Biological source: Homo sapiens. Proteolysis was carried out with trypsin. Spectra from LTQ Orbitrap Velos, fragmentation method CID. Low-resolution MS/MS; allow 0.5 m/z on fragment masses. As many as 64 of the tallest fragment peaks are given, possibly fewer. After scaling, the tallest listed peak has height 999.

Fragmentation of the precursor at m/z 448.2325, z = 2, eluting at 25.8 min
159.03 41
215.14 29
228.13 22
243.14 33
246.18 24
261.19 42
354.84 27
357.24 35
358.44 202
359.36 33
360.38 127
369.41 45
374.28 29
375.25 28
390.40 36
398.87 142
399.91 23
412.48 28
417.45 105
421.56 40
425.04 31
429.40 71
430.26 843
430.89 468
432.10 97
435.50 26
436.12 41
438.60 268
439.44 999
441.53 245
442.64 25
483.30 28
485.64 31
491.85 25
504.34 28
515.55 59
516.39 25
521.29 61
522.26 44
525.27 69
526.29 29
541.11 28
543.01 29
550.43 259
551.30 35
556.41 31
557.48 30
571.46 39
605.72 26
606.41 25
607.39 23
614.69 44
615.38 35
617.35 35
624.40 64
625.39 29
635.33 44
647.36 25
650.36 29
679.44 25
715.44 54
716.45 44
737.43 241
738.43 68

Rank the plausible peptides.
GTSEFLNK
Est. probability: 98%

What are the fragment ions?
261.19 y2+, 374.28 y3+, 521.29 y4+, 650.36 y5+, 737.43 y6+, 159.03 b2+, 246.18 b3+, 635.33 b6+, 243.14 y2-H2O+, 360.38 y6-H2O++, 228.13 b3-H2O+, 617.35 b6-H2O+, 439.44 parent-H2O++, 738.43 y6+ isotope